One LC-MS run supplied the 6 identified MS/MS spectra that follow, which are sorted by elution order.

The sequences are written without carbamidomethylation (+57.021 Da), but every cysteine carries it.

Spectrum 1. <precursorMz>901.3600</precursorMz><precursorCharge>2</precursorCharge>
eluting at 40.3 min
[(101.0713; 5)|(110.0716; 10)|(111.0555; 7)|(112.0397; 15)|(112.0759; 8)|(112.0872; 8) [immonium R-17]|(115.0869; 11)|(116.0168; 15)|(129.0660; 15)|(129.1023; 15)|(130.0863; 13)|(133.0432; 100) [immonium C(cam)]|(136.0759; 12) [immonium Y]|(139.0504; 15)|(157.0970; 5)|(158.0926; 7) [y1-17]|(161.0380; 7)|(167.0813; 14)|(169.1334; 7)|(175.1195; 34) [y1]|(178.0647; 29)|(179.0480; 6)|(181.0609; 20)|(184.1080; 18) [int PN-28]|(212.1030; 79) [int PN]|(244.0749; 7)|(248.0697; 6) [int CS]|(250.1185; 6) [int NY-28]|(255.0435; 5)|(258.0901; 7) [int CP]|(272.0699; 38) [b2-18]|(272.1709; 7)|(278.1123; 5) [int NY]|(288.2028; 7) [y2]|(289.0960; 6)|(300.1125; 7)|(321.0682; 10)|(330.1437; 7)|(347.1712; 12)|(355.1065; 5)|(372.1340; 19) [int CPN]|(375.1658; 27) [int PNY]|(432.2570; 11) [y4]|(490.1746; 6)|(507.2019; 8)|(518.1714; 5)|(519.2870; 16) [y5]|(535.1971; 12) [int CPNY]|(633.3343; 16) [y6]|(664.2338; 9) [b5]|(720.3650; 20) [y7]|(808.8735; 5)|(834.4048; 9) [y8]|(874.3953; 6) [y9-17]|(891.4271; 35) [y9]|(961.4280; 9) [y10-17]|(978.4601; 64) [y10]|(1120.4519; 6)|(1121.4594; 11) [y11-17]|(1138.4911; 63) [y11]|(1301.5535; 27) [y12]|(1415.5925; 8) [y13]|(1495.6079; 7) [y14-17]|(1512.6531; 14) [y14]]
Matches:
#1 (ac)-SCPNYCSGNSNSGSLR [0.99]
Calculated mass: 1800.7155 Da; Intensity explained: 69%; Cleavages seen: 13 of 15; From protein: Keratin-associated protein 26-1 (KRTAP26-1, Q6PEX3)

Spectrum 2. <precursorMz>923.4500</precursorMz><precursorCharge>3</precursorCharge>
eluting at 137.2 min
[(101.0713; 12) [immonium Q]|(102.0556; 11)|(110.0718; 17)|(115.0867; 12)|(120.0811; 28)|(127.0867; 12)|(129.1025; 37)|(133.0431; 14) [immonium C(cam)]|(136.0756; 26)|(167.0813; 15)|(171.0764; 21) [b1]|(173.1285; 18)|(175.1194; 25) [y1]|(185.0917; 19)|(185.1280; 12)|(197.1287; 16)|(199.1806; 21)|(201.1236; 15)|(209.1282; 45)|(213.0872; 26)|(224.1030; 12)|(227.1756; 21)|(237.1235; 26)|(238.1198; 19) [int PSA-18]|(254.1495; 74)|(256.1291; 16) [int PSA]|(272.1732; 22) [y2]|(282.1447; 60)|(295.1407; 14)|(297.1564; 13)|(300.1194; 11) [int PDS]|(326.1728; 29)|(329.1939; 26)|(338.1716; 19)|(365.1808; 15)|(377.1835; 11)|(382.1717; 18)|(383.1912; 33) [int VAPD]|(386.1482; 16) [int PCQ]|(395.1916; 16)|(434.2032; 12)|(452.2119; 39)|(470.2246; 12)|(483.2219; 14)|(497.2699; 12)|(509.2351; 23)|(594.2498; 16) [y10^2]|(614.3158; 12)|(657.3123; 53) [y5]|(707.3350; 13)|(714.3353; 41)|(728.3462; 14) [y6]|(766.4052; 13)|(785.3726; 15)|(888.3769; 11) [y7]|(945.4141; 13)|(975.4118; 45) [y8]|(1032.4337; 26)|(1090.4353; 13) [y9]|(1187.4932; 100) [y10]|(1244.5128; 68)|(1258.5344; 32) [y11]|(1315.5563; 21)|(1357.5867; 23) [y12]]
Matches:
#1 (ac)-QITSGPSAIGGSITVVAPDSCAPCQPR [0.90]
Calculated mass: 2767.3269 Da; Intensity explained: 33%; Cleavages seen: 11 of 26; From protein: Keratin, type II cuticular Hb5 (KRT85, P78386)

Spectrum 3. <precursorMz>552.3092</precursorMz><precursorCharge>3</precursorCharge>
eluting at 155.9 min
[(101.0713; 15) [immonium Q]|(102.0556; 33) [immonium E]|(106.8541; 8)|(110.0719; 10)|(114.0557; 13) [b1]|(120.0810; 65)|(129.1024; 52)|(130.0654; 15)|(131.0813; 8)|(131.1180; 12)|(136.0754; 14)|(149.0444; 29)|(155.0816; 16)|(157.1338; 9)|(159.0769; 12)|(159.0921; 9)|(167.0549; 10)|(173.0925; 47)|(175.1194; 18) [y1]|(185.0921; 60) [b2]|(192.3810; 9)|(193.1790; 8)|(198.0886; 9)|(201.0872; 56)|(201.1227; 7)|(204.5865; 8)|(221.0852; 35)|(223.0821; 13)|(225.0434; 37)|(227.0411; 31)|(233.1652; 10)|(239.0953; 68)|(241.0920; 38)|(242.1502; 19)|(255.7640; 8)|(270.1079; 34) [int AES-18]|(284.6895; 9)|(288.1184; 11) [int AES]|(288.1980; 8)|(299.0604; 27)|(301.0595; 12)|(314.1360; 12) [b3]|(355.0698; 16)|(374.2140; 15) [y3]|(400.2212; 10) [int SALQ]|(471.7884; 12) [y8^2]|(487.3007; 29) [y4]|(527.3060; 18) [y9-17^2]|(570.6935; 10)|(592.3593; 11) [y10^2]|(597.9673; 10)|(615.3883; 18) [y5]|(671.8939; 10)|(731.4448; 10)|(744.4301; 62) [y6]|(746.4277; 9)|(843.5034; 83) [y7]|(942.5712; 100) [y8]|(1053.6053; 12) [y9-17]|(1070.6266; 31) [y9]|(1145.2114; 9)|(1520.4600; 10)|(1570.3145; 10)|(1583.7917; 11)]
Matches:
#1 (ac)-AAESALQVVEKLQAR [0.99]
Calculated mass: 1653.9050 Da; Intensity explained: 42%; Cleavages seen: 12 of 14; From protein: Elongin-A (ELOA, Q14241)

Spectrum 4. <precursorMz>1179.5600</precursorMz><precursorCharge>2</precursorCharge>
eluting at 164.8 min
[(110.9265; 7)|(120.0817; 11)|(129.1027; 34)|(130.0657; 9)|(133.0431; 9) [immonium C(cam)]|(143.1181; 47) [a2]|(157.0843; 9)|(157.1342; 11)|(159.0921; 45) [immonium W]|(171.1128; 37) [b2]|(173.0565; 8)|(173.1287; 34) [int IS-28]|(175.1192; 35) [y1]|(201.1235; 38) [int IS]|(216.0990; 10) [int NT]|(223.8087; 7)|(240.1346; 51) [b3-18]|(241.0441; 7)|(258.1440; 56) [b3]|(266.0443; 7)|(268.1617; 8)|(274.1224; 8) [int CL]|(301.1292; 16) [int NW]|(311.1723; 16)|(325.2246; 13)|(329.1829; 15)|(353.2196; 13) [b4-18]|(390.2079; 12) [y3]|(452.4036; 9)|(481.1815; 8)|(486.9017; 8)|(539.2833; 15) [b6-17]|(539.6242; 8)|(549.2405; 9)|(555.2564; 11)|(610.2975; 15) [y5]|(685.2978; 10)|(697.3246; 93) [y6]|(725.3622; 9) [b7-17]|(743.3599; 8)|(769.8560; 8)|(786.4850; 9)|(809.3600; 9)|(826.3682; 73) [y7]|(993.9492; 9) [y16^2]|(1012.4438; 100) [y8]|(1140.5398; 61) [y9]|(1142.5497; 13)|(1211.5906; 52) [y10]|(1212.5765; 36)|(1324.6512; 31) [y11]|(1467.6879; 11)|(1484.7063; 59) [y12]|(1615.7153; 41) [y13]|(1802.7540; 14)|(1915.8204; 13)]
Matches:
#1 GISLANWMCLAKWESGYNTR as its M+1 isotope [0.85]
Calculated mass: 2356.1093 Da; Intensity explained: 74%; Cleavages seen: 14 of 19; From protein: Lysozyme C (LYZ, P61626)

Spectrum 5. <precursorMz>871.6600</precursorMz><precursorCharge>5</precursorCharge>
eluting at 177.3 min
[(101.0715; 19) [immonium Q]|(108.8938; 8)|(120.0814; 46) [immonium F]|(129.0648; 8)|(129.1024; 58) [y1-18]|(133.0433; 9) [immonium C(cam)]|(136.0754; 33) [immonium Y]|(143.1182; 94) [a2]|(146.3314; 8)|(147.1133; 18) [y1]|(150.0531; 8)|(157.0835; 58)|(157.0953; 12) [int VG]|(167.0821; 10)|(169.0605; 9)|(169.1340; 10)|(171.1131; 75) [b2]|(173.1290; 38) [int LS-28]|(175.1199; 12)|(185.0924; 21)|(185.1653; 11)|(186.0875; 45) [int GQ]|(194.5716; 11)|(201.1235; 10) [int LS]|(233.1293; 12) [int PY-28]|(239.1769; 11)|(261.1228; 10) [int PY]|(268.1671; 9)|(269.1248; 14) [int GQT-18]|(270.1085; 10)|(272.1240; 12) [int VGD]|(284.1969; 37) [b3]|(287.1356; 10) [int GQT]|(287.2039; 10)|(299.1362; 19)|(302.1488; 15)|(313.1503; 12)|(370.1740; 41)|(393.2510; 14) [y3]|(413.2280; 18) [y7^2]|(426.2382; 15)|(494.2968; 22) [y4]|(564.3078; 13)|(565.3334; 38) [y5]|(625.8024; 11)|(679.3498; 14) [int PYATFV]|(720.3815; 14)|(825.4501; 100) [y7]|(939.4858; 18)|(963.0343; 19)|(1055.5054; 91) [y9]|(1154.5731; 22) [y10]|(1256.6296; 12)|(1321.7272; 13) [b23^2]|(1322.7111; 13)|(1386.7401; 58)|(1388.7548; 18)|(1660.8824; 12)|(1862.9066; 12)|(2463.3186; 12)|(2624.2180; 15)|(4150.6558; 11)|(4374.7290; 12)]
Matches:
#1 AVLFCLSEDKKNIILEEGKEILVGDVGQTVDDPYATFVK as its M+1 isotope [0.90]
Calculated mass: 4352.2502 Da; Intensity explained: 61%; Cleavages seen: 10 of 38; From protein: Cofilin-1 (CFL1, P23528)

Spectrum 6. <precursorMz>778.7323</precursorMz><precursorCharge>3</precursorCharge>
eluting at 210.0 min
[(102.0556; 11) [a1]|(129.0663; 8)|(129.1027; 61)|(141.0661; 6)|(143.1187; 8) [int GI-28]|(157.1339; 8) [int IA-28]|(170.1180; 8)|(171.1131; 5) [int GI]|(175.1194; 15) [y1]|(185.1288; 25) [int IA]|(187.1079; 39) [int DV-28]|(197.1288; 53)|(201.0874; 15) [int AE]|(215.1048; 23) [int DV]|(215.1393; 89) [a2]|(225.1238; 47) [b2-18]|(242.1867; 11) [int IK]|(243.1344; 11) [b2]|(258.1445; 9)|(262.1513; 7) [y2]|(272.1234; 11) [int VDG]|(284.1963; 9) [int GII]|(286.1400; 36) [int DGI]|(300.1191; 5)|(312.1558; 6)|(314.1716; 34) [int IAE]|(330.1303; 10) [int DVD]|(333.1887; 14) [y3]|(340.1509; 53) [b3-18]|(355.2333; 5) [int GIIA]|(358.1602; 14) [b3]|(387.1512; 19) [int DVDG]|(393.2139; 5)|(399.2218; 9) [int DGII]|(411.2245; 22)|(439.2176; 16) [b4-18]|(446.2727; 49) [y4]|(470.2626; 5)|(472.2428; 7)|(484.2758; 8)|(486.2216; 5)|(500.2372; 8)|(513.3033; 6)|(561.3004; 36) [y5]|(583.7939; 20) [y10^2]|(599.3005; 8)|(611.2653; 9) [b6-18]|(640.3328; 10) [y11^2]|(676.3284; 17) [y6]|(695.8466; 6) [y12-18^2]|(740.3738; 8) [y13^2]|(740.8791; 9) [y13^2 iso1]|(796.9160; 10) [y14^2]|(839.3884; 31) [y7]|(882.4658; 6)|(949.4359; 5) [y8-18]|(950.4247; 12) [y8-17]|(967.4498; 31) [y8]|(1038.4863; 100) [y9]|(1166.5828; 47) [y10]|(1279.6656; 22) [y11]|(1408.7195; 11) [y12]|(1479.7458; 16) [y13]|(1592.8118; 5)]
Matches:
#1 ELDVDGIIAEIKAQYDDIASR [0.99]
Calculated mass: 2333.1751 Da; Intensity explained: 80%; Cleavages seen: 16 of 20; From protein: Keratin, type II cuticular Hb2 (KRT82, Q9NSB4)

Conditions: The sample was obtained from Homo sapiens. Sample conditions: material: peripheral blood mononuclear cells; treatment: inflammatory stimulation; extract: nuclear proteins; method: Q Exactive LC-MS/MS. Digestion protease: trypsin. The data were collected using HCD fragmentation.